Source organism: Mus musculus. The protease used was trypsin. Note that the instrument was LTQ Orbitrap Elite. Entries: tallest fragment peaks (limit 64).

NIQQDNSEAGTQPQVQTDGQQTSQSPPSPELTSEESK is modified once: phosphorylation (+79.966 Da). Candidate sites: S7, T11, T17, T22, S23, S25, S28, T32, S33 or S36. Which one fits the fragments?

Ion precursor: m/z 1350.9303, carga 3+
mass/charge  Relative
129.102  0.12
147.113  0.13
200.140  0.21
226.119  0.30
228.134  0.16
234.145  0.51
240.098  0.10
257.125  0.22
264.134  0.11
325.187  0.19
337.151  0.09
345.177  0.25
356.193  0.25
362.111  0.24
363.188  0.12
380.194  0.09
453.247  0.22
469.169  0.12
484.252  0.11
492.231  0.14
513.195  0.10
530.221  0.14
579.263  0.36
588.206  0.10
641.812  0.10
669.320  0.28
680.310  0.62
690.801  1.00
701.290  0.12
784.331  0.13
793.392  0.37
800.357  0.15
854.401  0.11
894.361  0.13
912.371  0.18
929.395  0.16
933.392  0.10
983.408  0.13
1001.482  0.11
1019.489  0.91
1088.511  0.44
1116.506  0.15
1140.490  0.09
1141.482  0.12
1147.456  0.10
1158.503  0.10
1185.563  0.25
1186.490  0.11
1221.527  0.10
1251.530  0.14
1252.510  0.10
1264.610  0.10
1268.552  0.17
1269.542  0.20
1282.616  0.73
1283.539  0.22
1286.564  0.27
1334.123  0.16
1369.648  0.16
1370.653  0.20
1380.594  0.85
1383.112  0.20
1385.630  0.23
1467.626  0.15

With the modification on S28 there is a fit to y12^2 at 690.801, y11 at 1283.539 and y12 at 1380.594; with it on S25 there is not. Fits S28, not T32: y6 at 680.310, y7 at 793.392 and y9 at 1019.489. Modification at S28 explains y12^2 at 690.801, y11 at 1283.539 and y12 at 1380.594; modification at S23 does not. The modified site is S28, giving NIQQDNSEAGTQPQVQTDGQQTSQSPPS[Phospho]PELTSEESK.

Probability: 99%
Marked peaks:
147.11 → y1
234.15 → y2
363.19 → y3
492.23 → y4
579.26 → y5
680.31 → y6
793.39 → y7
1019.49 → y9
1186.49 → y10
1283.54 → y11
1380.59 → y12
690.80 → y12^2
1467.63 → y13
1383.11 → y25^2
228.13 → b2
356.19 → b3
484.25 → b4
800.36 → b7
929.40 → b8
1158.50 → b11
1286.56 → b12
129.10 → y1-18
345.18 → y3-18
1001.48 → y9-18
1088.51 → y10-98
1185.56 → y11-98
1282.62 → y12-98
641.81 → y12-98^2
1369.65 → y13-98
1334.12 → y25-98^2
912.37 → b8-17
983.41 → b9-17
1140.49 → b11-18
1141.48 → b11-17
1268.55 → b12-18
1269.54 → b12-17
200.14 → a2
226.12 → int. QP
257.13 → int. QQ
325.19 → int. PQV
362.11 → int. PPS[Phospho]
453.25 → int. QPQV
588.21 → int. PPS[Phospho]PE
669.32 → int. PQVQTD
701.29 → int. PPS[Phospho]PEL
1370.65 → y13-98 M+1